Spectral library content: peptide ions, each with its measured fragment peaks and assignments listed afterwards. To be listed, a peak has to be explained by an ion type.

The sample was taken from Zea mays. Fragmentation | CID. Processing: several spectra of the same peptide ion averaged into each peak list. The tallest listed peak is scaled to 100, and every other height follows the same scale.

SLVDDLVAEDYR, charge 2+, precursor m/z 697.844
201.12 10 b2
415.21 9 b4
453.20 9 y3
530.24 16 b5
582.25 19 y4
625.31 12 b6-18
653.28 100 y5
688.82 5 p-18^2
689.32 11 p-17^2
724.37 7 b7-18
752.35 79 y6
865.43 33 y7
980.46 26 y8
1077.47 3 y9-18
1095.48 61 y9
1194.56 37 y10
Conf.: almost certain

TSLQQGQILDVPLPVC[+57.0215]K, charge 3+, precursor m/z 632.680
307.14 15 y2
430.23 10 b4
503.26 79 y4
558.27 19 b5
597.29 9 b6-18
616.33 7 y5
713.39 100 y6
725.35 27 b7-18
726.32 7 b7-17
743.36 36 b7
812.46 11 y7
828.45 8 a8
839.42 6 b8-17
856.44 21 b8
927.48 22 y8
1040.56 16 y9
1084.54 6 b10
Conf.: almost certain

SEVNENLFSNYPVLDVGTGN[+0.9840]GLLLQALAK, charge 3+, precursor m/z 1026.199
218.15 44 y2
274.10 37 int. TGN[+0.9840]
425.23 64 int. PVLD
559.23 40 b5
628.86 54 y13^2
629.35 31 y13^2 M+1
643.40 46 y6
655.26 45 b6-18
673.30 25 b6
678.38 49 y14^2
678.89 54 y14^2 M+1
756.48 93 y7
768.34 35 b7-18
786.34 54 b7
869.60 51 y8
881.50 85 y18-18^2
890.51 50 y18^2
916.40 26 b8-17
926.59 27 y9
933.42 84 b8
972.04 35 y19^2
972.54 56 y19^2 M+1
1020.19 54 p-18^3
1020.50 79 p-17^3
1029.03 30 y20^2
1041.63 100 y10
1072.56 27 y21^2
1098.64 89 y11
1117.45 41 b10-17
1199.71 38 y12
1256.71 60 y13
1297.55 91 b11
Conf.: almost certain

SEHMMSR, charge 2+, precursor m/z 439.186
217.08 2 b2
245.12 4 y2-17
249.09 2 int. EH-18
262.15 4 y2
263.15 1 y2 M+1
267.10 3 int. EH
269.10 4 int. HM
326.14 2 a3
331.14 33 y5^2
336.12 7 b3-18
354.13 19 b3
376.16 3 y3-17
386.66 4 y6-18^2
387.16 4 y6-17^2
393.18 30 y3
395.66 8 y6^2
398.14 2 int. EHM
400.14 1 int. HMM
457.18 2 a4
485.17 3 b4
506.21 5 y4-18
507.20 4 y4-17
508.21 3 y4-17 M+1
524.22 100 y4
644.25 6 y5-17
661.28 57 y5
703.25 2 b6
772.30 3 y6-18
790.32 3 y6
Conf.: almost certain